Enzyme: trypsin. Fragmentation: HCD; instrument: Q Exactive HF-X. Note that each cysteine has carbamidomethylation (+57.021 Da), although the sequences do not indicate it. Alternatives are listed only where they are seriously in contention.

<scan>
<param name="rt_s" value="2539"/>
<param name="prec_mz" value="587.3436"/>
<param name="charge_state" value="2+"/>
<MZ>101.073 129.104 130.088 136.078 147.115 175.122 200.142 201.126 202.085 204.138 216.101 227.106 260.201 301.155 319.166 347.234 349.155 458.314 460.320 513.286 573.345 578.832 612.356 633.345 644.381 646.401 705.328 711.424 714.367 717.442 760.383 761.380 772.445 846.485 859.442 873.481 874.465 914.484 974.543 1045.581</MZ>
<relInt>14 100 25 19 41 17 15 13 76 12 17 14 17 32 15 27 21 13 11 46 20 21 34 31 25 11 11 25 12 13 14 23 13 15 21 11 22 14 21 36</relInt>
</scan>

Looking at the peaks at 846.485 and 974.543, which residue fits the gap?
The distance between the peaks is 128.058, which fits the residue mass of glutamine (Q), 128.059.

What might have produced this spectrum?
- KAQEAWLSLK [0.99]

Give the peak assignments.
101.07 → imm(Q)
129.10 → y1-H2O
130.09 → y1-NH3
147.12 → y1
200.14 → b2
260.20 → y2
347.23 → y3
460.32 → y4
578.83 → parent-NH3++
646.40 → y5
714.37 → b6
717.44 → y6
846.49 → y7
914.48 → b8
974.54 → y8
1045.58 → y9

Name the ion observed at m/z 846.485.
Peak at m/z 846.485, assigned y7: the last 7 residues (EAWLSLK), charge 1+.

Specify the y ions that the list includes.
y1, y2, y3, y4, y5, y6, y7, y8 and y9.

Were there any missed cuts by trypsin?
1 in total, after K1.